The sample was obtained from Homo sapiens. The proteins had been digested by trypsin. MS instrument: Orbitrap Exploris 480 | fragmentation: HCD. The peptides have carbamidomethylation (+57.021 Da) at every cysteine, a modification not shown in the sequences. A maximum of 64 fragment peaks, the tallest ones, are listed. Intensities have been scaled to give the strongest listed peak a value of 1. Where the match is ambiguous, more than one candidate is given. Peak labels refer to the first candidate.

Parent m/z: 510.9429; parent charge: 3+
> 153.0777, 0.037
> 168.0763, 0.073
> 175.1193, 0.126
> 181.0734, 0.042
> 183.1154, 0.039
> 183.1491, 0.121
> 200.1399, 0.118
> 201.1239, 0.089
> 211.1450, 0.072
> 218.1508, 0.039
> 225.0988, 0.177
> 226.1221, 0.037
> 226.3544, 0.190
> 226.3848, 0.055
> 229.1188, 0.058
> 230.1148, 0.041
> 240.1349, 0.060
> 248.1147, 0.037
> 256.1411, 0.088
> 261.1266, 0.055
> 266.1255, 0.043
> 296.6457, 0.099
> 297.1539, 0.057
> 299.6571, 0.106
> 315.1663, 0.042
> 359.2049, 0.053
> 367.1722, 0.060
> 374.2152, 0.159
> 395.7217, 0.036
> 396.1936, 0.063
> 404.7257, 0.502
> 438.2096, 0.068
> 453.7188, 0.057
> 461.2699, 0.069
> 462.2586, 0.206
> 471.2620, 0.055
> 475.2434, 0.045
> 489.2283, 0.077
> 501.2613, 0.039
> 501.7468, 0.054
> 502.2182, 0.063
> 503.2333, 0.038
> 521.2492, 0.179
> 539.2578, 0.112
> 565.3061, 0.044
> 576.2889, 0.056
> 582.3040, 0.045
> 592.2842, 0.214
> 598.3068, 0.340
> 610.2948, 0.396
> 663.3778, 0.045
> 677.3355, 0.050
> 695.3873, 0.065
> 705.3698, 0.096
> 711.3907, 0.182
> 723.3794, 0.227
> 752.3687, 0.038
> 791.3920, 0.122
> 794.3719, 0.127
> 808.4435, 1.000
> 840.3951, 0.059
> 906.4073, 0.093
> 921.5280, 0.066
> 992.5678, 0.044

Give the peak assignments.
175.1193,y1 +R
374.2152,y4 +GAA
256.1411,y5^2+ +H
598.3068,y6 +S
299.6571,y6^2+
711.3907,y7 +L
808.4435,y8 +P
404.7257,y8^2+
921.5280,y9 +L
461.2699,y9^2+
992.5678,y10 +A
225.0988,b2 +HS
367.1722,b4 +AA
438.2096,b5 +A
539.2578,b6 +T
610.2948,b7 +A
723.3794,b8 +L
395.7217,y8-H2O^2+
521.2492,b6-H2O
261.1266,b6-H2O^2+
592.2842,b7-H2O
296.6457,b7-H2O^2+
705.3698,b8-H2O
582.3040,a7
695.3873,a8
183.1491,internal LP-CO
201.1239,internal LS
211.1450,internal LP
230.1148,internal SAA
266.1255,internal HGA
315.1663,internal AAAT

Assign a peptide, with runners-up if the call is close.
HSAAATALPLSHGAAR (99%)

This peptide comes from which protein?
GRB10-interacting GYF protein 1 (GIGYF1, O75420), residues 460 to 475.